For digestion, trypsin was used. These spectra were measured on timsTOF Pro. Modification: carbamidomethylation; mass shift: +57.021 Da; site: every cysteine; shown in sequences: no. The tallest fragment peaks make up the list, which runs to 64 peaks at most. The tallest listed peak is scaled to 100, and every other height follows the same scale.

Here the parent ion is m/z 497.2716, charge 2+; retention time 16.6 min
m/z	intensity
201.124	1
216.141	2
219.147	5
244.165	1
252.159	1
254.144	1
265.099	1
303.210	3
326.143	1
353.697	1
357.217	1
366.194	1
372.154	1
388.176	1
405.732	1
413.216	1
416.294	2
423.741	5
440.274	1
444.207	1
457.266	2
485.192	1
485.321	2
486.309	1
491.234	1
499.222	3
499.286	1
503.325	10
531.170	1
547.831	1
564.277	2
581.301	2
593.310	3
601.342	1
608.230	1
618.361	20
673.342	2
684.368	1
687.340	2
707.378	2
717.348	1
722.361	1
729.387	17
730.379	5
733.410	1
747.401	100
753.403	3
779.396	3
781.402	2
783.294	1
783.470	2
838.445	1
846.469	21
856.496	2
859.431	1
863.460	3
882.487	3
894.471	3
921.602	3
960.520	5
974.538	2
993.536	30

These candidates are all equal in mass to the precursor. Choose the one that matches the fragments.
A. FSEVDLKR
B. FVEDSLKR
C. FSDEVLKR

Option B: FVEDSLKR. Per candidate, the matched b and y ions number 4 for A, 7 for B and 4 for C.

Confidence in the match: firm
Marked peaks: 201.124 internal SL, 219.147 a2, 303.210 y2, 416.294 y3, 423.741 y7(2+), 485.321 y4-H2O, 486.309 y4-NH3, 503.325 y4, 601.342 y5-NH3, 618.361 y5, 729.387 y6-H2O, 730.379 y6-NH3, 747.401 y6, 846.469 y7, 993.536 precursor